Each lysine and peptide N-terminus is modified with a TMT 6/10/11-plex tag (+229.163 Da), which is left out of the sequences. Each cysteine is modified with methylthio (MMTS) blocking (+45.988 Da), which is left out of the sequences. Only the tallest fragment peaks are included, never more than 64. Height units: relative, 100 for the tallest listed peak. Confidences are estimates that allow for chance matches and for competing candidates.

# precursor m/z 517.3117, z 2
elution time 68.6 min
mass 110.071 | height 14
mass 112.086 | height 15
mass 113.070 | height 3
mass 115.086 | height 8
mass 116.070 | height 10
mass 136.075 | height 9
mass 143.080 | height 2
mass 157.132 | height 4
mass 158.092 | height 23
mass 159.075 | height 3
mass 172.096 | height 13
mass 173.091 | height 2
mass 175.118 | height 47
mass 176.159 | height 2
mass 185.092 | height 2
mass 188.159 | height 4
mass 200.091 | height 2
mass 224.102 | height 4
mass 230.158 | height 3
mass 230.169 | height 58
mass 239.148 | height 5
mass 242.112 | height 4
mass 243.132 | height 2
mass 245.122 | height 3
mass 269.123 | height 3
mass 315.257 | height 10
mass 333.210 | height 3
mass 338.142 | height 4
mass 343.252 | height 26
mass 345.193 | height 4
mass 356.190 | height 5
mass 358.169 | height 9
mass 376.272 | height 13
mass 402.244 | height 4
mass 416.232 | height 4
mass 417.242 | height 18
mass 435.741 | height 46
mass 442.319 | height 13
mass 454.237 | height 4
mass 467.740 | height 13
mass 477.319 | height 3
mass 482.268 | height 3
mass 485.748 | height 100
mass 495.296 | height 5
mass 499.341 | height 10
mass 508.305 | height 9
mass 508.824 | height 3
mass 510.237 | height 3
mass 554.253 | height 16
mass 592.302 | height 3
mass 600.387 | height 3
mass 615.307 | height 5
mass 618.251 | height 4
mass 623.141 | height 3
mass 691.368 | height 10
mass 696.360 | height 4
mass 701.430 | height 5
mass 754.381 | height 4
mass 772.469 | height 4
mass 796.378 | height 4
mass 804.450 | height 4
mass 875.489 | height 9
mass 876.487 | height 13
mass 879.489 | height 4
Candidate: LVGTTASR
Assignment confidence: 99%
Mods: only the fixed ones
Elemental formula: C41[13C]4H81N12[15N]O14
Theoretical neutral mass: 1032.6130 Da
Precursor mass error: -4.1 ppm
Organism: Rattus norvegicus
Order not fixed by the main ion series: none
Peak identities: immonium R-NH3 at 112.086; y1-NH3 at 158.092; y1 at 175.118; cleaved tag at 230.169; y2-NH3 at 245.122; a1 at 315.257; b1 at 343.252; b2 at 442.319; b3 at 499.341; parent-H2O(2+) at 508.305; y6 at 592.302; b4 at 600.387; y7 at 691.368; b5 at 701.430; b6 at 772.469

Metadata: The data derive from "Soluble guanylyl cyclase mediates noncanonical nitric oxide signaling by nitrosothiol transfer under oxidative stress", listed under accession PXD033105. Species in the dataset: Mus musculus and Rattus norvegicus. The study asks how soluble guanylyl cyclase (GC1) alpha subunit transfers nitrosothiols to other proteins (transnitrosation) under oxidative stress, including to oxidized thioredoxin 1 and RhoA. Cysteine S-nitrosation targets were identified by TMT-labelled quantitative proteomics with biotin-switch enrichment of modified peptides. Proteins digested with trypsin, TMT 10-plex labelled, pooled, high-pH RP fractionated; biotinylated (formerly S-nitrosated) peptides enriched by avidin affinity; nano-LC C18 on Orbitrap, data-dependent CID MS/MS. Proteins were cut into peptides with trypsin. Mass spectrometer used: Q Exactive HF.